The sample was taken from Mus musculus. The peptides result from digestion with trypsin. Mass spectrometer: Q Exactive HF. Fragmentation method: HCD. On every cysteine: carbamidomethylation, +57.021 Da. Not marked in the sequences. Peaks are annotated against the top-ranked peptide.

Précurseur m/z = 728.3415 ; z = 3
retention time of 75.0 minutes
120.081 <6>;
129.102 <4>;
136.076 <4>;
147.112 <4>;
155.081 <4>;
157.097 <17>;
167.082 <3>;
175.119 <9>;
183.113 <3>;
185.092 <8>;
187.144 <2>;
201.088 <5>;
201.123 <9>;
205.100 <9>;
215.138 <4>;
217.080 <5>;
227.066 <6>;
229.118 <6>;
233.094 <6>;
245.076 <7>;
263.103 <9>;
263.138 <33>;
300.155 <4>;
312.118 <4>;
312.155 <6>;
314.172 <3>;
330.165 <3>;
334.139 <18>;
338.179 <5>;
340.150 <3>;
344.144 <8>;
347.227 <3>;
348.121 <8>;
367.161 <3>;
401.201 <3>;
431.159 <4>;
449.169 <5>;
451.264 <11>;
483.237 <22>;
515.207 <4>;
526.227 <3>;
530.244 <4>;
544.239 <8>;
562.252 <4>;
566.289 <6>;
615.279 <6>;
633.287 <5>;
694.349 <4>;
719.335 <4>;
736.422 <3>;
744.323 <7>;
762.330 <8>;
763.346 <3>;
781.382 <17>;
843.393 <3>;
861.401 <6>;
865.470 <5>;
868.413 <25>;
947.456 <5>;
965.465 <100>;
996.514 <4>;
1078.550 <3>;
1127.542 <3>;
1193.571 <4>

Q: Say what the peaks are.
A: 175.12 = y1; 338.18 = y2; 451.26 = y3; 566.29 = y4; 694.35 = y5; 781.38 = y6; 868.41 = y7; 965.47 = y8; 483.24 = y8++; 1078.55 = y9; 1193.57 = y10; 233.09 = b2; 348.12 = b3; 449.17 = b4; 562.25 = b5; 633.29 = b6; 762.33 = b7; 861.40 = b8; 947.46 = y8-H2O; 431.16 = b4-H2O; 544.24 = b5-H2O; 615.28 = b6-H2O; 744.32 = b7-H2O; 843.39 = b8-H2O; 205.10 = a2; 157.10 = int PS-CO; 167.08 = int PS-H2O; 185.09 = int PS; 187.14 = int TL-CO; 201.09 = int AE; 201.12 = int EV-CO; 215.14 = int TL; 217.08 = int DT; 227.07 = int ED-H2O; 229.12 = int EV; 245.08 = int ED; 300.16 = int AEV; 312.16 = int DTL-H2O; 314.17 = int LAE; 330.17 = int DTL; 344.14 = int VED; 401.20 = int DTLA; 515.21 = int PSSQD; 136.08 = immonium Y

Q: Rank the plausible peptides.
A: TMDTLAEVEDIPSSQDLYR
Probability correct: 0.99
Lower-ranked matches: none found

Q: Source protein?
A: Dynein axonemal assembly factor 5 (Dnaaf5, B9EJR8), residues 540 to 558.